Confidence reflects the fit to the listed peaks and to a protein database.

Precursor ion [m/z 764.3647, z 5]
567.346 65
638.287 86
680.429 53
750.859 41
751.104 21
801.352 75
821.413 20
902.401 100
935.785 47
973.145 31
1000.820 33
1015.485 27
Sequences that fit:
1) [TMTpro]-VYLC[Carbamidomethyl]NQDENHK[TMTpro]HAQDY[Phospho]VLTYNYEGR: 90%
Theoretical neutral mass: 3816.7853 Da
Intensity explained: 68%
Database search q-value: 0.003
Protein's organism: Homo sapiens
Neutral mass: 3816.787 Da
Residues the ladder does not order: V1-Y2, C4-V17, N21-R25
What each peak is:
567.346: b2
638.287: y5
680.429: b3
801.352: y6
902.401: y7
1015.485: y8

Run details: Source species: Homo sapiens. Conditions of this sample: strain: Cuto28 (ROS1 fusion lung adenocarcinoma cell line); material: cells. Digestion was done with trypsin. What were the spectra measured on? Q Exactive.